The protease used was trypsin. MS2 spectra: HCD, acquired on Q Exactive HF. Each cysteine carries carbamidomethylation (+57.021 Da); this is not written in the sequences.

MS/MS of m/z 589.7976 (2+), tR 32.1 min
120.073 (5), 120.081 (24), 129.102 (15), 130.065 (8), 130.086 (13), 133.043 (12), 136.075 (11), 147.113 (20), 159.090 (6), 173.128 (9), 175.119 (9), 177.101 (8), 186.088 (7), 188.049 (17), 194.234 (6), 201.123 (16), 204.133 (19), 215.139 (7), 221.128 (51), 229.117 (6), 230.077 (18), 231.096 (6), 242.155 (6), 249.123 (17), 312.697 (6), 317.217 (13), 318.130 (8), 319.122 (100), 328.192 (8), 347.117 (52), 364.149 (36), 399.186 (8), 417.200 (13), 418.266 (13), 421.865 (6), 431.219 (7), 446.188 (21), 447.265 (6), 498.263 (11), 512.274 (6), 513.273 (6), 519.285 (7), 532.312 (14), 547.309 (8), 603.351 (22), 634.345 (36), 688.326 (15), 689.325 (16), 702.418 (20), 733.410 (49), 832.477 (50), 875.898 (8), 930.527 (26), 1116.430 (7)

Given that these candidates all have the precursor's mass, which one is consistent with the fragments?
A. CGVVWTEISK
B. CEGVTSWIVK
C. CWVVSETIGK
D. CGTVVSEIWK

C, CWVVSETIGK. b and y ions matched: 1 for A, 3 for B, 10 for C and 1 for D.

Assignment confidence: 0.99
Annotation:
147.113 → y1
204.133 → y2
317.217 → y3
418.266 → y4
547.309 → y5
634.345 → y6
733.410 → y7
832.477 → y8
347.117 → b2
446.188 → b3
129.102 → y1-H2O
130.086 → y1-NH3
133.043 → a1
319.122 → a2
215.139 → internal-TI
231.096 → internal-ET
318.130 → internal-SET
417.200 → internal-VSET
159.090 → imm W